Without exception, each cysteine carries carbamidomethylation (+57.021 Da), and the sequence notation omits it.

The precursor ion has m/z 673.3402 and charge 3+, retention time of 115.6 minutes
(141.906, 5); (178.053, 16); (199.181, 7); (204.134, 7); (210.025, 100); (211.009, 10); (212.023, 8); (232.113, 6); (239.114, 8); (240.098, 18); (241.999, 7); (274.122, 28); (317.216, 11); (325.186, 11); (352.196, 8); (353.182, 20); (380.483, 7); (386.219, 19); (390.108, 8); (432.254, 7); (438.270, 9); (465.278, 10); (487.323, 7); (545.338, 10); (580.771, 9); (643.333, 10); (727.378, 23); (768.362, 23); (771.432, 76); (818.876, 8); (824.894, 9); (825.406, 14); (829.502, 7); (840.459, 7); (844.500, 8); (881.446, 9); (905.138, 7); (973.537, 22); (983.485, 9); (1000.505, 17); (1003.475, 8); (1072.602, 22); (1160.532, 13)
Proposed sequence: QQLIFDLCNDPELREK (99%)
Molecular formula: C87H140N24O29S
Mass error: +2.4 ppm
Matched intensity: 51%
Bonds covered: 8 of 15
Measured neutral mass: 2016.999 Da
Matched peaks:
- b2-H2O, 239.114
- b2-NH3, 240.098
- internal LC, 274.122
- b3-H2O, 352.196
- b3-NH3, 353.182
- y6²⁺, 386.219
- internal CND, 390.108
- y3, 432.254
- b4-H2O, 465.278
- y4, 545.338
- y9²⁺, 580.771
- b6-H2O, 727.378
- y12²⁺, 768.362
- y6, 771.432
- y13²⁺, 824.894
- b7-H2O, 840.459
- y14²⁺, 881.446
- y8-NH3, 983.485
- y8, 1000.505
- y9, 1160.532

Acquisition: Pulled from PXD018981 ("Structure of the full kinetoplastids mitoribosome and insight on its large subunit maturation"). Species listed for the study: Leishmania tarentolae and Trypanosoma cruzi cruzi. The digest was prepared with trypsin. Tandem mass spectra were obtained on Q Exactive.